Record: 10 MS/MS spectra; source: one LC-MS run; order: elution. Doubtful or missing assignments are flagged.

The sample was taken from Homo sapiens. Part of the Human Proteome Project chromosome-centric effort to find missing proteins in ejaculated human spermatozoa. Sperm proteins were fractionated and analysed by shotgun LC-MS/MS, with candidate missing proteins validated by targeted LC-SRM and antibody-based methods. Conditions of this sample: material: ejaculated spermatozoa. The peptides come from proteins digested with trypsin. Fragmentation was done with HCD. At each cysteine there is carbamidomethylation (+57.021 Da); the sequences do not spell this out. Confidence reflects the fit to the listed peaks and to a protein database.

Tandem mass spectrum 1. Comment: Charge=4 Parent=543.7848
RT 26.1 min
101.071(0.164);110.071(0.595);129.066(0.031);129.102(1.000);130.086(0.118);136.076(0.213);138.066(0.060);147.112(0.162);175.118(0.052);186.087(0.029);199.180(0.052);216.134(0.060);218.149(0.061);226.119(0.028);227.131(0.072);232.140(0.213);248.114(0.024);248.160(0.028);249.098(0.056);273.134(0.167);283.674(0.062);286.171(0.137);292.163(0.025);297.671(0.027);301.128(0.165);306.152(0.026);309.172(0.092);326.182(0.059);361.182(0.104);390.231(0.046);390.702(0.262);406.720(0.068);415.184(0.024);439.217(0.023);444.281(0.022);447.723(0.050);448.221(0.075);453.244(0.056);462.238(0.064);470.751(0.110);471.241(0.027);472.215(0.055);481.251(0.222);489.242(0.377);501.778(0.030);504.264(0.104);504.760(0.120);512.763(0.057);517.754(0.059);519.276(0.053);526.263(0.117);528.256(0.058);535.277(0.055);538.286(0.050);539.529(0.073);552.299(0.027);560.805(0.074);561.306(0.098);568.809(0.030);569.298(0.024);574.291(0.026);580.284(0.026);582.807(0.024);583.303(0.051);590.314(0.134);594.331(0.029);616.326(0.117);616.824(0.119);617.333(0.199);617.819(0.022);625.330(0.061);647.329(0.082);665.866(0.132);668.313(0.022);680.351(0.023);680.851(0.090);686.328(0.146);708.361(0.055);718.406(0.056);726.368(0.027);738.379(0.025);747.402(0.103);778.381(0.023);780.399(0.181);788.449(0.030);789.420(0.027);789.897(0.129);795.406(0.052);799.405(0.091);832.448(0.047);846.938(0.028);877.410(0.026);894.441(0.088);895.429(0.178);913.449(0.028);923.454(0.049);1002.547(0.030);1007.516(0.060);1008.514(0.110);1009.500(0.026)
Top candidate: SKQHLGGSQQLLN[Deamidated]YKQEGR [0.80]; or SKQHLGGSQQ[Deamidated]LLNYKQEGR [0.20]
The peaks do not settle the modification site.
Fragment ions (top candidate): {"Imm-Q": 101.071, "Imm-H": 110.071, "Imm-Y": 136.076, "y1": 175.118, "b2": 216.134, "y2": 232.140, "internal YK": 292.163, "b5++": 297.671, "y5++": 309.172, "b6++": 326.182, "y3": 361.182, "y6++": 390.702, "y7-H2O++": 439.217, "y7++": 448.221, "b9++": 462.238, "y4-NH3": 472.215, "b4": 481.251, "y4": 489.242, "y8++": 504.760, "b10-NH3++": 517.754, "b14+++": 519.276, "b10++": 526.263, "precursor-NH3++++": 539.529, "y9-H2O++": 552.299, "y9++": 561.306, "b11-NH3++": 574.291, "b11++": 582.807, "b5": 594.331, "y10-H2O++": 616.326, "y10-NH3++": 616.824, "y5": 617.333, "y10++": 625.330, "y11-H2O++": 680.351, "y11-NH3++": 680.851, "b14++": 778.381, "y6": 780.399, "y14++": 789.897, "b8": 795.406, "y7-H2O": 877.410, "y7": 895.429, "b9": 923.454, "y8": 1008.514}

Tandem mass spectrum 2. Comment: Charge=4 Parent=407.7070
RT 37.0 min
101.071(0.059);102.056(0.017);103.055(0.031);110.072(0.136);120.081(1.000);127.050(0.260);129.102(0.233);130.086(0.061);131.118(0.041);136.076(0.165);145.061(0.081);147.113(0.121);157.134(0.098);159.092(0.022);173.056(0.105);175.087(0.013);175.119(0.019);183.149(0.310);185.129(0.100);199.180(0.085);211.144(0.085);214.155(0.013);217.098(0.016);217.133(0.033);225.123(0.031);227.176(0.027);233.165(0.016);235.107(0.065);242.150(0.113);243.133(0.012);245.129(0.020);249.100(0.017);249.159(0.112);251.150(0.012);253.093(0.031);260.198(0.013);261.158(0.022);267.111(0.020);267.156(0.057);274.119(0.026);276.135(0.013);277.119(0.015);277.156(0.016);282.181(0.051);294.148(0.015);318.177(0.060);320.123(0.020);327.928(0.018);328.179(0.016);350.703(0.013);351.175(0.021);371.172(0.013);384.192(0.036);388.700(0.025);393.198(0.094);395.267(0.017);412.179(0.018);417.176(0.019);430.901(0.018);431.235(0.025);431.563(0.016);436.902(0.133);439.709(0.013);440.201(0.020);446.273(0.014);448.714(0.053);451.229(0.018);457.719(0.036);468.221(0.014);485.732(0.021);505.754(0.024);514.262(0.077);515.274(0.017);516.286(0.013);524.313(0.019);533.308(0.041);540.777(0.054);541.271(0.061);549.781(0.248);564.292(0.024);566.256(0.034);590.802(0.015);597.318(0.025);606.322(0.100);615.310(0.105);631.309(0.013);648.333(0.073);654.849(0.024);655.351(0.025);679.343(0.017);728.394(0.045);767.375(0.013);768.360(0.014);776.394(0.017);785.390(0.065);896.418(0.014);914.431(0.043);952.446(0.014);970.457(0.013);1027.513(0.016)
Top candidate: GDFPIALEHDSKGNK [0.99]
Molecular formula: C71H110N20O24 | Error: -0.8 ppm | Explained intensity: 71%
Fragment ions: {"Imm-E": 102.056, "Imm-H": 110.072, "Imm-F": 120.081, "y1-H2O": 129.102, "y1-NH3": 130.086, "a2": 145.061, "y1": 147.113, "internal IA-CO": 157.134, "b2": 173.056, "internal PI-CO": 183.149, "internal IA": 185.129, "internal PI": 211.144, "internal FP-CO": 217.133, "internal LE-H2O": 225.123, "internal LE": 243.133, "internal FP": 245.129, "internal EH-H2O": 249.100, "internal HD": 253.093, "y2": 261.158, "internal EH": 267.111, "y5++": 267.156, "internal PIA": 282.181, "y3": 318.177, "b3": 320.123, "y12++++": 327.928, "y12++++ isotope": 328.179, "y7-H2O++": 384.192, "y7++": 393.198, "internal PIAL": 395.267, "b4": 417.176, "y12+++": 436.902, "y4": 446.273, "y8-H2O++": 448.714, "internal ALEH": 451.229, "y8++": 457.719, "internal HDSK": 468.221, "y9-NH3++": 505.754, "y9++": 514.262, "y5": 533.308, "y10-H2O++": 540.777, "y10-NH3++": 541.271, "y10++": 549.781, "y11-H2O++": 597.318, "y11++": 606.322, "y6-NH3": 631.309, "y6": 648.333, "y12++": 654.849, "y12++ isotope": 655.351, "y7-H2O": 767.375, "y7-NH3": 768.360, "y7": 785.390, "y8-H2O": 896.418, "y8": 914.431, "y9": 1027.513}

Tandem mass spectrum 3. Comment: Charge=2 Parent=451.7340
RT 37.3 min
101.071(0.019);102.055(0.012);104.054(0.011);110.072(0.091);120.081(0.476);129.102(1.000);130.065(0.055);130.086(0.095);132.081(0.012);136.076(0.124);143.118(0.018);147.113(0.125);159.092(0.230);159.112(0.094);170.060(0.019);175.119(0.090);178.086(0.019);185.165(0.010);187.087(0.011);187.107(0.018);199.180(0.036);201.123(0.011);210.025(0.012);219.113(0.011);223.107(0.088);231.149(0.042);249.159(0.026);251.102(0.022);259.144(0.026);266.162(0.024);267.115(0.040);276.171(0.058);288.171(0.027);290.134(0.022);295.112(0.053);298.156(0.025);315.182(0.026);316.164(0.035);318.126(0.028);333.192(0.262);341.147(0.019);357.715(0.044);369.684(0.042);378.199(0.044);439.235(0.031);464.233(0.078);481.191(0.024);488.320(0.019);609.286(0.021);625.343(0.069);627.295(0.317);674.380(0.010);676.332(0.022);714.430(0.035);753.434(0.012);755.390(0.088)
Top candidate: FKYMWK [0.99]
Molecular formula: C46H63N9O8S | Error: +1.6 ppm | Explained intensity: 76%
Fragment ions: {"Imm-M": 104.054, "Imm-F": 120.081, "y1-H2O": 129.102, "y1-NH3": 130.086, "Imm-Y": 136.076, "y1": 147.113, "Imm-W": 159.092, "b2-NH3": 259.144, "internal YM-CO": 267.115, "b2": 276.171, "internal MW-CO": 290.134, "internal YM": 295.112, "y2-H2O": 315.182, "y2-NH3": 316.164, "internal MW": 318.126, "y2": 333.192, "y5-NH3++": 369.684, "y5++": 378.199, "b3": 439.235, "y3": 464.233, "internal YMW": 481.191, "y4-H2O": 609.286, "y4": 627.295, "y5": 755.390}

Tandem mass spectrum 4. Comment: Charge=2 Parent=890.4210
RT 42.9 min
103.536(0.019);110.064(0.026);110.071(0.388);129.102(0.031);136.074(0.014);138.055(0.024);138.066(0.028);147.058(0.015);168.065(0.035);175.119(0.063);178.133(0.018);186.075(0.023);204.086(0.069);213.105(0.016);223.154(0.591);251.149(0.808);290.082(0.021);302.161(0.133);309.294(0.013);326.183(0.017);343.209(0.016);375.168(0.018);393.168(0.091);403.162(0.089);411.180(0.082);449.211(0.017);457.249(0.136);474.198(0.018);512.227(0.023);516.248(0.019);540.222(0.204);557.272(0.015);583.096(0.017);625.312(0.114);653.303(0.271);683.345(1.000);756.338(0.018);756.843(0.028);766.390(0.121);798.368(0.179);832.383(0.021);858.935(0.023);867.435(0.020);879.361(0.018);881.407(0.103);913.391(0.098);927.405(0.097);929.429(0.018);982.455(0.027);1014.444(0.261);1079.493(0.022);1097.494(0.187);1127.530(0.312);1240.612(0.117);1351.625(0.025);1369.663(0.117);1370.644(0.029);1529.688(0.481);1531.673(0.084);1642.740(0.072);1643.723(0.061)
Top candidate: HLCEILTDDPEGGPAR [0.99]
Molecular formula: C74H118N22O27S | Error: +1.0 ppm | Explained intensity: 85%
Fragment ions: {"Imm-H": 110.071, "y1": 175.119, "a2": 223.154, "b2": 251.149, "internal CE": 290.082, "y3-NH3": 326.183, "y3": 343.209, "b3-H2O": 393.168, "internal LCE": 403.162, "b3": 411.180, "y5": 457.249, "a4": 512.227, "internal LCEI": 516.248, "b4": 540.222, "a5": 625.312, "b5": 653.303, "y7": 683.345, "y14-H2O++": 756.338, "y14-H2O++ isotope": 756.843, "b6": 766.390, "y8": 798.368, "b7": 867.435, "precursor-H2O++": 881.407, "y9": 913.391, "b8": 982.455, "y10": 1014.444, "b9": 1097.494, "y11": 1127.530, "y12": 1240.612, "y13": 1369.663, "y14": 1529.688}

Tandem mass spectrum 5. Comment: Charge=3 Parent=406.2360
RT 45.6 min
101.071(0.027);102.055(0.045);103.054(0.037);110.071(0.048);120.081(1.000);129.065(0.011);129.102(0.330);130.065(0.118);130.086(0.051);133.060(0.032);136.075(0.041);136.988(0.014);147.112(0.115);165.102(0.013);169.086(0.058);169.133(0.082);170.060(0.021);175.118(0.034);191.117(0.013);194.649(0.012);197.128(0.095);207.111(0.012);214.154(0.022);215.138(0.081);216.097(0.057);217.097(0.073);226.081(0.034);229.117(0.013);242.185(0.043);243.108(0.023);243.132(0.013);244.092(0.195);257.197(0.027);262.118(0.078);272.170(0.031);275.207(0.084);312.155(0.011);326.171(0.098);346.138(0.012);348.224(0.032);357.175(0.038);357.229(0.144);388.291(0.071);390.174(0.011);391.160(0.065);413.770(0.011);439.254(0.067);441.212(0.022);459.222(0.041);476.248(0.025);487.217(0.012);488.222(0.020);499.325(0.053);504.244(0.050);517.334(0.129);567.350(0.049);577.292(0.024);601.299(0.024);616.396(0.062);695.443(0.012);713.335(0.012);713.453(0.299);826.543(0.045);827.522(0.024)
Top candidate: FNQ[Deamidated]LPVELKK [0.80]; or FN[Deamidated]QLPVELKK [0.15]
The peaks do not settle the modification site.
Fragment ions (top candidate): {"Imm-E": 102.055, "Imm-F": 120.081, "y1-H2O": 129.102, "y1-NH3": 130.086, "y1": 147.112, "internal PV-CO": 169.133, "y3++": 194.649, "internal PV": 197.128, "internal Q[Deamidated]L-CO": 215.138, "internal NQ[Deamidated]-CO": 216.097, "internal VE": 229.117, "internal LK": 242.185, "internal Q[Deamidated]L": 243.132, "internal NQ[Deamidated]": 244.092, "y2-H2O": 257.197, "b2": 262.118, "y2": 275.207, "internal PVE": 326.171, "y6-H2O++": 348.224, "internal NQ[Deamidated]L": 357.175, "y6++": 357.229, "y3": 388.291, "b3": 391.160, "y7++": 413.770, "internal Q[Deamidated]LPV": 439.254, "a4": 476.248, "b4-NH3": 487.217, "y4-H2O": 499.325, "b4": 504.244, "y4": 517.334, "internal PVELK": 567.350, "b5": 601.299, "y5": 616.396, "y6-H2O": 695.443, "y6": 713.453, "y7": 826.543}

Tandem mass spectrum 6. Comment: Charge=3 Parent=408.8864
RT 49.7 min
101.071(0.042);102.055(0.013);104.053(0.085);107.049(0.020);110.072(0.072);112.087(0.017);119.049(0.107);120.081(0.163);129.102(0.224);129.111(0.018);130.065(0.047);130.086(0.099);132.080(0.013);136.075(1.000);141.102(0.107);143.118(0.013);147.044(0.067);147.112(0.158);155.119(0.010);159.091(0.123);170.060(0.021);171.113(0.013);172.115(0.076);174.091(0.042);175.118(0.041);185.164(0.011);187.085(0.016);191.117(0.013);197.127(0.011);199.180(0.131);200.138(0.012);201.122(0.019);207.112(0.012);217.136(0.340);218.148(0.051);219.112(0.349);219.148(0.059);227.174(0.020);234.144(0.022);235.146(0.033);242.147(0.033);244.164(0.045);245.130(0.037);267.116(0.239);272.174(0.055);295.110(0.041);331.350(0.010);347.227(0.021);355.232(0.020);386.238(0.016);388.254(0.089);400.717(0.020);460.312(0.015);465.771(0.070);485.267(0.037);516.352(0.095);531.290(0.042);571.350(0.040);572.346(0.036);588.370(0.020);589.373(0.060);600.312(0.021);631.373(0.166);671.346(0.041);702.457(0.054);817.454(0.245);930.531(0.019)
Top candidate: YMIWDKGLAK [0.99]
Molecular formula: C58H89N13O14S | Error: +0.1 ppm | Explained intensity: 61%
Fragment ions: {"Imm-M": 104.053, "y1-H2O": 129.102, "y1-NH3": 130.086, "Imm-Y": 136.075, "internal GL-CO": 143.118, "y1": 147.112, "Imm-W": 159.091, "internal GL": 171.113, "y2-H2O": 200.138, "y2-NH3": 201.122, "internal MI-CO": 217.136, "y2": 218.148, "internal GLA": 242.147, "internal MI": 245.130, "a2": 267.116, "b2": 295.110, "y4": 388.254, "y7-NH3++": 400.717, "y8++": 465.771, "y5": 516.352, "y9++": 531.290, "y6": 631.373, "y7": 817.454, "y8": 930.531}

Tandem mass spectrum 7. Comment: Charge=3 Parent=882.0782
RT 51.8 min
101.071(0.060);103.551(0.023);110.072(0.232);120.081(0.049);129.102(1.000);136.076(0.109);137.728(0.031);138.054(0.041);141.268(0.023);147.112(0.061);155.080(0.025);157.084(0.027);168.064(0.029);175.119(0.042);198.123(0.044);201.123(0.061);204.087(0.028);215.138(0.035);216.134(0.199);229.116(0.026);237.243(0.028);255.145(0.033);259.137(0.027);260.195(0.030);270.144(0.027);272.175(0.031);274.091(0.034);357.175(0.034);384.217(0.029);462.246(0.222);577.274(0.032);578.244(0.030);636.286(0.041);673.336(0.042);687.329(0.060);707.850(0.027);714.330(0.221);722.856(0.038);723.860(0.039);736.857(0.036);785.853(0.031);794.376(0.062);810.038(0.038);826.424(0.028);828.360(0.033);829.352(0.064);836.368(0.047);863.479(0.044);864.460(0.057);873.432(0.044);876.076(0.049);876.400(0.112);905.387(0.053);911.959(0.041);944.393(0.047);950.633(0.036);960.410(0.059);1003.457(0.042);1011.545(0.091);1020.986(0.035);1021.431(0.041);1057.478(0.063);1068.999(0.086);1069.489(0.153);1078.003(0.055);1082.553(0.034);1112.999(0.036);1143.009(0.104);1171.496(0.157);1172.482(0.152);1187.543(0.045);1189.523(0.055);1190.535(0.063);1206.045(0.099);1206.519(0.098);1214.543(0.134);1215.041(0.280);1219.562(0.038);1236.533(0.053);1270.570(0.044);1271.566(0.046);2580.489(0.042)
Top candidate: SKGSFSIQHTYHVDIN[Deamidated]DHDWTR [0.99]
Molecular formula: C116H166N34O38 | Error: +1.0 ppm | Explained intensity: 51%
Fragment ions: {"Imm-Q": 101.071, "Imm-H": 110.072, "Imm-F": 120.081, "Imm-Y": 136.076, "y1": 175.119, "b2-H2O": 198.123, "internal SI": 201.123, "b2": 216.134, "internal DI": 229.116, "b3-H2O": 255.145, "y2-NH3": 259.137, "y3": 462.246, "y4": 577.274, "y9-NH3++": 578.244, "y10++": 636.286, "b12++": 687.329, "y5": 714.330, "b13++": 736.857, "b14-NH3++": 785.853, "b14++": 794.376, "y13-NH3++": 828.360, "y6": 829.352, "precursor-H2O+++": 876.076, "precursor-NH3+++": 876.400, "y14++": 905.387, "y7": 944.393, "y15-H2O++": 960.410, "y8": 1057.478, "y17++": 1069.489, "y18++": 1143.009, "y9": 1172.482, "y20-H2O++": 1206.045, "y20-NH3++": 1206.519, "y20++": 1215.041, "b11-NH3": 1219.562, "y21-NH3++": 1270.570, "y10": 1271.566}

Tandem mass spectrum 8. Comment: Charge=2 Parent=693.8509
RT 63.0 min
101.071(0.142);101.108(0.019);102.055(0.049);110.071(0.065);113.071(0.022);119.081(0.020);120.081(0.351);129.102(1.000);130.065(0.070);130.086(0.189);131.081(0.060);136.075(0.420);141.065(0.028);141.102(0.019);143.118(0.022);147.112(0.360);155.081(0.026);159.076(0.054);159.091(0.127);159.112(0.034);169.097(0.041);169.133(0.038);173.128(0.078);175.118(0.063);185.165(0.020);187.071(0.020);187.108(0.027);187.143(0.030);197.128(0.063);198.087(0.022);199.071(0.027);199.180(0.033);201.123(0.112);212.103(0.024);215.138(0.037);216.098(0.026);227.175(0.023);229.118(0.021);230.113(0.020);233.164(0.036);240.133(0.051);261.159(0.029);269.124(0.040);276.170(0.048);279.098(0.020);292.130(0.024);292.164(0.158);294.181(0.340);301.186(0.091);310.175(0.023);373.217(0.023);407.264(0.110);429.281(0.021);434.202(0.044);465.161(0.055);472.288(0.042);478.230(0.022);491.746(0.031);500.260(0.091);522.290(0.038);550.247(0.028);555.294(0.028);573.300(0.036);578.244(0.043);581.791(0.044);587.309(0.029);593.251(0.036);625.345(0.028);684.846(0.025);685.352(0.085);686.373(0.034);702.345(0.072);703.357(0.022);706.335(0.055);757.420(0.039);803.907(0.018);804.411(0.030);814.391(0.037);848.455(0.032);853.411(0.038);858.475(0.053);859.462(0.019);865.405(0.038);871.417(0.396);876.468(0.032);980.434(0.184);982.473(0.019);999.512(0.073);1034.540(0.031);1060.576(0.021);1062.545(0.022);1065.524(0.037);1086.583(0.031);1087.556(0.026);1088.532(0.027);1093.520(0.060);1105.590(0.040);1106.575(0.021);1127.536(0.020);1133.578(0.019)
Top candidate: [Gln->pyro-Glu]-QLYKGEYDIFK [0.99]
Molecular formula: C67H95N13O19 | Error: +0.4 ppm | Explained intensity: 70%
Fragment ions: {"Imm-Q": 101.071, "Imm-K": 101.108, "Imm-E": 102.055, "Imm-F": 120.081, "y1-H2O": 129.102, "y1-NH3": 130.086, "Imm-Y": 136.075, "y1": 147.112, "internal GE-CO": 159.076, "internal GE": 187.071, "a2": 197.128, "internal DI-CO": 201.123, "internal DI": 229.118, "internal IF-CO": 233.164, "internal IF": 261.159, "y2-H2O": 276.170, "internal YD": 279.098, "internal YK": 292.164, "y2": 294.181, "y3": 407.264, "internal GEYD": 465.161, "internal YKGE": 478.230, "y8-NH3++": 491.746, "y8++": 500.260, "y4": 522.290, "b5-H2O": 555.294, "b5": 573.300, "y9++": 581.791, "precursor-H2O++": 684.846, "y5": 685.352, "b6": 702.345, "y6": 814.391, "y7-H2O": 853.411, "b7": 865.405, "y7": 871.417, "b8": 980.434, "y8": 999.512, "a9": 1065.524, "b9": 1093.520}

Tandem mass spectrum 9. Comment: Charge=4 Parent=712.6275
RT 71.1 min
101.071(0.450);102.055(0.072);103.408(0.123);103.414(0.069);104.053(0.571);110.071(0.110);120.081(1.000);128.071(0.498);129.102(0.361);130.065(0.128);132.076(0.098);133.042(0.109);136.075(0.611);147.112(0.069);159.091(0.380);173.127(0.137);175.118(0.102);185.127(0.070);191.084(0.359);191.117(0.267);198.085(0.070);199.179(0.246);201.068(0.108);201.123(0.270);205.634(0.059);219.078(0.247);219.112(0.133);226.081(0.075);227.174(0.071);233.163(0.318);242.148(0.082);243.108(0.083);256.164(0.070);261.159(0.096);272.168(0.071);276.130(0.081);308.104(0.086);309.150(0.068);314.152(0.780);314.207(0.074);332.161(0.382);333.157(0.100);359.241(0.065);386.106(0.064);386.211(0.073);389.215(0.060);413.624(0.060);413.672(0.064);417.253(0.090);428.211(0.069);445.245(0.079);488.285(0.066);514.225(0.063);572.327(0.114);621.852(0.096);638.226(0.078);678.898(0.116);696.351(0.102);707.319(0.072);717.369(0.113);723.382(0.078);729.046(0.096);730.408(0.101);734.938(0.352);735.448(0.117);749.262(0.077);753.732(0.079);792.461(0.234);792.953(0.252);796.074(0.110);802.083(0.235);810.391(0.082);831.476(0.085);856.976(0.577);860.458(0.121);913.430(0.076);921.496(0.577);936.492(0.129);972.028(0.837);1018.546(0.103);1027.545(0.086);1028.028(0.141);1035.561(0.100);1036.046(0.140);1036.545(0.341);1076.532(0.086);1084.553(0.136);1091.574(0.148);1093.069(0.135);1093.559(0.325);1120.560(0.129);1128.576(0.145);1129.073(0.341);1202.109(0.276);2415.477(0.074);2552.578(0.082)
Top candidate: MSLIFANQTEEDILVRKELEEIAR [0.99]
Molecular formula: C124H207N33O41S | Error: -1.4 ppm | Explained intensity: 61%
Fragment ions: {"Imm-Q": 101.071, "Imm-E": 102.055, "Imm-M": 104.053, "Imm-F": 120.081, "internal SL-CO": 173.127, "y1": 175.118, "internal IA": 185.127, "a2": 191.084, "internal FA-CO": 191.117, "internal LI-CO": 199.179, "b2-H2O": 201.068, "internal SL": 201.123, "b2": 219.078, "internal FA": 219.112, "internal LI": 227.174, "internal IF-CO": 233.163, "internal NQ": 243.108, "internal IF": 261.159, "b3-H2O": 314.152, "internal SLI": 314.207, "b3": 332.161, "y3": 359.241, "a4": 417.253, "b4": 445.245, "y4": 488.285, "y9++": 572.327, "y10++": 621.852, "y18+++": 729.046, "y6": 730.408, "y12++": 734.938, "y13++": 792.461, "y14++": 856.976, "y15++": 921.496, "y16++": 972.028, "y17-NH3++": 1027.545, "y17++": 1036.046, "y17++ isotope": 1036.545, "y18-NH3++": 1084.553, "y18++": 1093.069, "y19++": 1128.576, "y19++ isotope": 1129.073, "y20++": 1202.109}

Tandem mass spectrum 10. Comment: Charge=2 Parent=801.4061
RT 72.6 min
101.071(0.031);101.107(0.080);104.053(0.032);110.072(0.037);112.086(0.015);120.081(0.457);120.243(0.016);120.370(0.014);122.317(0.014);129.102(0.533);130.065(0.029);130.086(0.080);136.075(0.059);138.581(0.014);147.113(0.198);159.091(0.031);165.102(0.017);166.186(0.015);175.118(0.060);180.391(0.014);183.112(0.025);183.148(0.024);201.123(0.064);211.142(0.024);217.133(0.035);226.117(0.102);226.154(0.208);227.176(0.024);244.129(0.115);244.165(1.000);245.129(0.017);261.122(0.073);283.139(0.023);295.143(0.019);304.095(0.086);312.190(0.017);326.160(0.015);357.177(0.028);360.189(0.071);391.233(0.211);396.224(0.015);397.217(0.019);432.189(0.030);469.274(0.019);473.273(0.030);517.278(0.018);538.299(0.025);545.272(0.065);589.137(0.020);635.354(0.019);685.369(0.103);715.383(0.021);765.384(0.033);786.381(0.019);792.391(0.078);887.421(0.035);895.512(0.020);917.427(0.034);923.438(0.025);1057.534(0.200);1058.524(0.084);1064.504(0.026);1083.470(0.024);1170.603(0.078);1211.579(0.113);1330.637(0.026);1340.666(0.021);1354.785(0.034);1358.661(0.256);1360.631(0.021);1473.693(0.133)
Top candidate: KN[Deamidated]GMIGLSDFFFPK [0.99]
Molecular formula: C76H112N16O20S | Error: +1.1 ppm | Explained intensity: 81%
Fragment ions: {"a1": 101.107, "Imm-M": 104.053, "Imm-F": 120.081, "y1-H2O": 129.102, "y1-NH3": 130.086, "y1": 147.113, "internal LS-H2O": 183.112, "internal LS": 201.123, "b2-H2O": 226.117, "y2-H2O": 226.154, "b2": 244.129, "y2": 244.165, "internal MI": 245.129, "b3-H2O": 283.139, "internal FF": 295.143, "internal N[Deamidated]GM": 304.095, "y3": 391.233, "b4": 432.189, "a5": 517.278, "y4": 538.299, "b5": 545.272, "y5": 685.369, "b7": 715.383, "precursor-H2O++": 792.391, "y7": 887.421, "b9": 917.427, "y9": 1057.534, "b10": 1064.504, "y10": 1170.603, "b11": 1211.579, "y12-H2O": 1340.666, "b12": 1358.661, "y13": 1473.693}